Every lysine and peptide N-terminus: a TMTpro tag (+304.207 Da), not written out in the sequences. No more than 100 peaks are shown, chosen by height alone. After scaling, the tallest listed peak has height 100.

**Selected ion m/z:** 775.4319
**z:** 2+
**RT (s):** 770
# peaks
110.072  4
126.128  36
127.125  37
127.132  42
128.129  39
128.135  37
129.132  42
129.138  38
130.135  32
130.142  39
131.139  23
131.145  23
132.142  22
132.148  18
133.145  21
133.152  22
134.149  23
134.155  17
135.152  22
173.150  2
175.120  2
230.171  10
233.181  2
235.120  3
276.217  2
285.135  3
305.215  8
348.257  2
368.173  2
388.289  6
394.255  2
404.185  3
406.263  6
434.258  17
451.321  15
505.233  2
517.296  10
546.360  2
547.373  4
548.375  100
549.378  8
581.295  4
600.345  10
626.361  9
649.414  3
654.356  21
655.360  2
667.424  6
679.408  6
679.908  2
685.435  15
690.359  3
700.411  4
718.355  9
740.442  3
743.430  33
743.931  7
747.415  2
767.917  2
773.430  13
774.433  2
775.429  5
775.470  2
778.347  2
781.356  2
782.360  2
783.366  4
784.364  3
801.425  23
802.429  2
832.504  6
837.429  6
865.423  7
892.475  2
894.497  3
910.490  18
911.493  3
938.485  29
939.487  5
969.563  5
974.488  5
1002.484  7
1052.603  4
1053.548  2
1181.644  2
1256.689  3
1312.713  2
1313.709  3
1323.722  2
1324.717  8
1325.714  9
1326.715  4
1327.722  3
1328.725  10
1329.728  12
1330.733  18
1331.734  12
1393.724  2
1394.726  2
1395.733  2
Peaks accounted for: y2+ (548.375); tag reporter (129.132); tag reporter (127.132); tag reporter (128.129); tag reporter (130.142); tag reporter (129.138); tag reporter (127.125); tag reporter (128.135); tag reporter (126.128); precursor-CH4SO++ (743.430); tag reporter (130.135); b5-CH4SO+ (938.485); b4-CH4SO+ (801.425); tag reporter (131.139); tag reporter (134.149); tag reporter (131.145); tag reporter (132.142); tag reporter (133.152); tag reporter (135.152); tag reporter (133.145); b3-CH4SO+ (654.356); tag reporter (132.148); b1+ (434.258); tag reporter (134.155); y1+ (451.321); y3+ (685.435); b2-CH4SO+ (517.296); b3+ (718.355); whole tag (305.215); y2+ 13C (549.378); b5+ (1002.484); precursor-CH4SO++ 13C (743.931); b4+ (865.423); a4+ (837.429); y3-H2O+ (667.424); a1+ (406.263); y4+ (832.504); precursor++ (775.429); y5+ (969.563); a5+ (974.488); b5-CH4SO+ 13C (939.487); immonium H (110.072); y6-CH4SO+ (1052.603); b2+ (581.295); a3+ (690.359); b4-CH4SO+ 13C (802.429); b3-CH4SO+ 13C (655.360)
Interpretation: EM(ox)HFHPK (confidence 99%)
Mods: oxidation on M2
Chemical formula: C58[13C]14H110N14[15N]4O17S
Theoretical neutral mass: 1548.8368 Da
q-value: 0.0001
Observed mass: 1548.849 Da
Residues the ladder does not order: none

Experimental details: The origin of the sample is Mus musculus. Experimental condition: run type: fraction series; material: liver; fraction: 48. The proteins underwent trypsin digestion. The fragmentation method was HCD, and the measurements were made on Orbitrap Exploris 480.